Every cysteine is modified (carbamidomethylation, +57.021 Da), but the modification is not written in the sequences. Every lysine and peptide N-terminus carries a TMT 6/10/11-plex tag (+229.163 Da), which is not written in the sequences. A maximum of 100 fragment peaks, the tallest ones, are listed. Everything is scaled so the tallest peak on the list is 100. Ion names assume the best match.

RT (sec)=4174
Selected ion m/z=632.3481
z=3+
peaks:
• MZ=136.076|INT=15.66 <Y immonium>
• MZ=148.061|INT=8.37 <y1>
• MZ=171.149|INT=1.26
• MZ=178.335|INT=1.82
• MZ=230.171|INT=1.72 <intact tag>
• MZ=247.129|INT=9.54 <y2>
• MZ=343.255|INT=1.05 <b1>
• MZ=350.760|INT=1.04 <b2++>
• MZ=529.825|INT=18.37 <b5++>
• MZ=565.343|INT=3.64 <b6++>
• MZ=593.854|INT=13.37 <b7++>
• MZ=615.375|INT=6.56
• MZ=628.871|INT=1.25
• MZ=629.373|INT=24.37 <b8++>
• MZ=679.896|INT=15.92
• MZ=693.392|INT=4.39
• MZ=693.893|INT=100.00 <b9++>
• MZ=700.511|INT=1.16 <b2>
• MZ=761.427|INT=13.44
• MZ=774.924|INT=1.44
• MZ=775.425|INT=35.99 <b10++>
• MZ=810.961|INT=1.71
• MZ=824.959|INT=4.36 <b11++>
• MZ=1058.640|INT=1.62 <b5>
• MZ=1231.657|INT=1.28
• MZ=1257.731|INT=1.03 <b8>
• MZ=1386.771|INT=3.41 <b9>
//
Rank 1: IKWGDAGAEYVVE (near certain)
Modifications: only the fixed ones
Formula: C82[13C]8H137N17[15N]2O25
Mass error: -0.9 ppm
Bond coverage: 10 of 12
Species: Homo sapiens
Termini: one end was not made by the enzyme

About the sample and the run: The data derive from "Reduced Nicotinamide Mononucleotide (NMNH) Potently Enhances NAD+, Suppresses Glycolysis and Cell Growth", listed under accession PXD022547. Source organism: Homo sapiens. Digestion of the proteins employed trypsin. The measurements used Orbitrap Fusion Lumos as the mass spectrometer and HCD for fragmentation.